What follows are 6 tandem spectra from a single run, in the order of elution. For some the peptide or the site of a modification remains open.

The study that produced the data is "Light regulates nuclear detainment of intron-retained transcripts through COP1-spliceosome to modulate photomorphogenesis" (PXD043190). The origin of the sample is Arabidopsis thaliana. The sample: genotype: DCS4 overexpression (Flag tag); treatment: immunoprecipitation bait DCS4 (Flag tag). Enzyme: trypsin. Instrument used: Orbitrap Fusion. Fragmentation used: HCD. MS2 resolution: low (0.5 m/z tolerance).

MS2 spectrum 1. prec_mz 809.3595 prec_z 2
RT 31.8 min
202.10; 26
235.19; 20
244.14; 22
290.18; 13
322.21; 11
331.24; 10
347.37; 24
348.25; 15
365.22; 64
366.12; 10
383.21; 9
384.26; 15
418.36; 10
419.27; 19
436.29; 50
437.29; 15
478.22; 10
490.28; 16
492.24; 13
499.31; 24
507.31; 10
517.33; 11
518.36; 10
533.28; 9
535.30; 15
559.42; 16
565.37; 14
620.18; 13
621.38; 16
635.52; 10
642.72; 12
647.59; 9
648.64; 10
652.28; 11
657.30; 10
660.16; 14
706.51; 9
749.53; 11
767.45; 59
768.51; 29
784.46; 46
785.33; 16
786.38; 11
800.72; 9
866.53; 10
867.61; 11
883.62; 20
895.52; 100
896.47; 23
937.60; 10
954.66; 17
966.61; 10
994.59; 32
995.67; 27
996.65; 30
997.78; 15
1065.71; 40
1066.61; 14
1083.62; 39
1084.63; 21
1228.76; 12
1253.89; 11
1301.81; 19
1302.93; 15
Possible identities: {"NSYAVPHNESSDQVA": "fairly high"}
Precursor mass error: -1.4 ppm | Explained intensity: 34% | Measured neutral mass: 1616.704 Da
Peak identities:
m/z 365.22: b3
m/z 436.29: b4
m/z 1083.62: y10
m/z 994.59: b9-H2O
m/z 202.10: b2
m/z 347.37: b3-H2O
m/z 1084.63: y10 isotope
m/z 883.62: b8
m/z 419.27: b4-NH3
m/z 1301.81: b12
m/z 437.29: b4 isotope
m/z 1302.93: b12 isotope
m/z 535.30: b5
m/z 517.33: b5-H2O
m/z 1253.89: y12
m/z 418.36: b4-H2O
m/z 866.53: b8-NH3
m/z 507.31: a5
m/z 366.12: b3 isotope
m/z 800.72: prec-H2O++

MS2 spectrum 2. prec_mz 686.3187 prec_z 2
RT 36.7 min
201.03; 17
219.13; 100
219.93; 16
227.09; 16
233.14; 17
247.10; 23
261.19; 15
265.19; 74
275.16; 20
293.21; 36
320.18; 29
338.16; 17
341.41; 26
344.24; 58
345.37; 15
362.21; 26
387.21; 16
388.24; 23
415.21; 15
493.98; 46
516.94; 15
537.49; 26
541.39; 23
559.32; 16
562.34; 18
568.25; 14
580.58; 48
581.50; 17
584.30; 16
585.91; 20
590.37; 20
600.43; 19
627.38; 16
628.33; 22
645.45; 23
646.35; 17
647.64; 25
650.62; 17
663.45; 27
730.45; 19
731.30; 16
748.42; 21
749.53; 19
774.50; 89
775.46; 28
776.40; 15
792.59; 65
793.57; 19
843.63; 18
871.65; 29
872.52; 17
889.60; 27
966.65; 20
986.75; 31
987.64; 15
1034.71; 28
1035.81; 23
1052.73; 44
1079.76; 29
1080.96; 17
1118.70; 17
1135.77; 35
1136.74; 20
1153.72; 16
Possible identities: {"EYLKEEPYTAE": "high"}
Precursor mass error: -1.0 ppm | Explained intensity: 49% | Measured neutral mass: 1370.623 Da
Peak identities:
m/z 219.13: y2
m/z 774.50: b6-H2O
m/z 265.19: a2
m/z 792.59: b6
m/z 580.58: y5
m/z 1052.73: b8
m/z 293.21: b2
m/z 1135.77: b9-H2O
m/z 1079.76: y9
m/z 871.65: b7-H2O
m/z 320.18: y3
m/z 1034.71: b8-H2O
m/z 889.60: b7
m/z 663.45: b5
m/z 388.24: b3-H2O
m/z 645.45: b5-H2O
m/z 275.16: b2-H2O
m/z 966.65: y8
m/z 1136.74: b9-H2O isotope
m/z 793.57: b6 isotope
m/z 581.50: y5 isotope
m/z 1153.72: b9

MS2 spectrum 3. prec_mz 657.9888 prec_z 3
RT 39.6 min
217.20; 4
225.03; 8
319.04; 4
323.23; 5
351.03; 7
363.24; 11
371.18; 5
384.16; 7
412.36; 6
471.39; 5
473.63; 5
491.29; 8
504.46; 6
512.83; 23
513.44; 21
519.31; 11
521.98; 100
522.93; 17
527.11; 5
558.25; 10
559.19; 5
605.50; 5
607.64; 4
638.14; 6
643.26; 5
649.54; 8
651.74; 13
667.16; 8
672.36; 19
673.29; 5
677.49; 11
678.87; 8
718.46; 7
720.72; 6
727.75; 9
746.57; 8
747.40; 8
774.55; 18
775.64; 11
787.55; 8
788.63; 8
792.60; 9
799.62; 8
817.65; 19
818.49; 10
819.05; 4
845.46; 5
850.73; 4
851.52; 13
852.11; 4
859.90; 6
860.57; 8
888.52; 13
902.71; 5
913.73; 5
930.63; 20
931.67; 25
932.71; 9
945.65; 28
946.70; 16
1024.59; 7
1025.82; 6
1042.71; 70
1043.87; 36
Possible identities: {"VGPPPAPSGGLPGTDNSD(-18.01)QAR": "medium", "VGPPPAPSGGLPGTDNS(-18.01)DQAR": "very low", "VGPPPAPSGGLPGTD(-18.01)NSDQAR": "very low"}
Localization is not certain.
Measured neutral mass: 1970.945 Da
Peak identities for the leading candidate:
m/z 521.98: y10++
m/z 1042.71: y10
m/z 1043.87: y10 isotope
m/z 945.65: y9
m/z 930.63: b11
m/z 672.36: y6
m/z 817.65: b10
m/z 946.70: y9 isotope
m/z 888.52: y8
m/z 519.31: b6
m/z 558.25: y5
m/z 818.49: b10 isotope
m/z 727.75: y15++
m/z 678.87: y14++
m/z 787.55: y7
m/z 1024.59: y10-H2O
m/z 471.39: y4
m/z 673.29: y6 isotope
m/z 559.19: y5 isotope

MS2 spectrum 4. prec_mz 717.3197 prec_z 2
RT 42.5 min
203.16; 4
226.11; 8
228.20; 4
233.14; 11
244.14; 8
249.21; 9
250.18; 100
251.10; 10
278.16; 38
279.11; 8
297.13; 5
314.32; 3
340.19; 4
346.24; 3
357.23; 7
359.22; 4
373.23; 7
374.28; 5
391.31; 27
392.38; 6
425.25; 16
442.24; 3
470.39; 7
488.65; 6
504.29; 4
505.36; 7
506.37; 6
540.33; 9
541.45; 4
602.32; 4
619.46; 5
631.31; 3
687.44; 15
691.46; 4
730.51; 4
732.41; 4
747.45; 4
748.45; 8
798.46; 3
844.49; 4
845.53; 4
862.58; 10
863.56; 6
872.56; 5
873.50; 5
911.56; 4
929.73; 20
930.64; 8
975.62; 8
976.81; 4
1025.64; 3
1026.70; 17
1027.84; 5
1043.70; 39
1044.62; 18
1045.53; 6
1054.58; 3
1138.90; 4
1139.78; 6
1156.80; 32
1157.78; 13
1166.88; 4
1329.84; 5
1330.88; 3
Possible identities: {"NYINGGQFDKDY": "high"}
Precursor mass error: -0.7 ppm | Explained intensity: 64% | Measured neutral mass: 1432.625 Da
Peak identities:
m/z 250.18: a2
m/z 1043.70: y9
m/z 278.16: b2
m/z 1156.80: y10
m/z 391.31: b3
m/z 929.73: y8
m/z 1044.62: y9 isotope
m/z 425.25: y3
m/z 687.44: y5
m/z 1157.78: y10 isotope
m/z 540.33: y4
m/z 930.64: y8 isotope
m/z 505.36: b4
m/z 373.23: b3-H2O
m/z 392.38: b3 isotope
m/z 297.13: y2
m/z 619.46: b6
m/z 872.56: y7
m/z 602.32: b6-NH3
m/z 747.45: b7
m/z 730.51: b7-NH3
m/z 911.56: y8-H2O
m/z 541.45: y4 isotope
m/z 798.46: y6-NH3
m/z 1025.64: y9-H2O

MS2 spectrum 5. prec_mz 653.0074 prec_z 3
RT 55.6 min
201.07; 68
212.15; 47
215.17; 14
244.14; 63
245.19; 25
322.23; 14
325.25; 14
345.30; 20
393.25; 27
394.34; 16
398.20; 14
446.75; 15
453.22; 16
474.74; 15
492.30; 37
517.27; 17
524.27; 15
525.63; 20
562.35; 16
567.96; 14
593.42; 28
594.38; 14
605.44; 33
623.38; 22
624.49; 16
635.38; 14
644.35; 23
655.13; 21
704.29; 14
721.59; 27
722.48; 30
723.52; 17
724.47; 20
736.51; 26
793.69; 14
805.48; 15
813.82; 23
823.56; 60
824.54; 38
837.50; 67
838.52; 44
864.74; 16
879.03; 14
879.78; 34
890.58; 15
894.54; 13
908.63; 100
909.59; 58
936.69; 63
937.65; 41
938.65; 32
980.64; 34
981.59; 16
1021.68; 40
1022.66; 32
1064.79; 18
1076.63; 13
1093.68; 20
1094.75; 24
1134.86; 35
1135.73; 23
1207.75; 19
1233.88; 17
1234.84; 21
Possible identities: {"SLMPSHAVIIADETFTPK": "high"}
Precursor mass error: -1.2 ppm | Explained intensity: 60% | Measured neutral mass: 1956.000 Da
Peak identities:
m/z 908.63: y8
m/z 201.07: b2
m/z 837.50: y7
m/z 936.69: b9
m/z 244.14: y2
m/z 823.56: b8
m/z 909.59: y8 isotope
m/z 838.52: y7 isotope
m/z 937.65: b9 isotope
m/z 1021.68: y9
m/z 824.54: b8 isotope
m/z 492.30: y4
m/z 1134.86: y10
m/z 1022.66: y9 isotope
m/z 722.48: y6
m/z 593.42: y5
m/z 721.59: y13++
m/z 813.82: y15++
m/z 1135.73: y10 isotope
m/z 525.63: b10++
m/z 724.47: b7
m/z 345.30: y3
m/z 723.52: y6 isotope
m/z 1233.88: y11
m/z 805.48: b8-H2O
m/z 890.58: y8-H2O
m/z 594.38: y5 isotope
m/z 879.03: y16++
m/z 635.38: b6-H2O
m/z 567.96: y10++

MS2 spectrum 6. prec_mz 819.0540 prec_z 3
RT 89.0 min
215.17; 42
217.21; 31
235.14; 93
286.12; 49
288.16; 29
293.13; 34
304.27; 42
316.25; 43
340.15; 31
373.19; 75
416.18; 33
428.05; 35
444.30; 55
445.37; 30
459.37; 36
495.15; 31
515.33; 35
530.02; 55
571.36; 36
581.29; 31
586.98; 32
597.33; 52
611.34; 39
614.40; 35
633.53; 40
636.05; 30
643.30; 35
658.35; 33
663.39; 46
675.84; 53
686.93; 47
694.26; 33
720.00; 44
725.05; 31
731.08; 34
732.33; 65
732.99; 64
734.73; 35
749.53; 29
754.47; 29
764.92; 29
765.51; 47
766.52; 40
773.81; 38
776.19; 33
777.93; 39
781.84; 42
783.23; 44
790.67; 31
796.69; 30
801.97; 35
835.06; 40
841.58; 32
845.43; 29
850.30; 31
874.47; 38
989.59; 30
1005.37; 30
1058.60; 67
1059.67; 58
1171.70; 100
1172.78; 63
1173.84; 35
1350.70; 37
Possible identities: {"ITMEDFLHAIYEVQPAFGASTD": "fairly high"}
Precursor mass error: -0.5 ppm | Explained intensity: 21% | Measured neutral mass: 2454.140 Da
Peak identities:
m/z 1171.70: b10 or y21++
m/z 235.14: y2
m/z 1058.60: b9
m/z 732.33: b12++
m/z 530.02: b9++
m/z 597.33: y6
m/z 765.51: y8
m/z 215.17: b2
m/z 781.84: b13++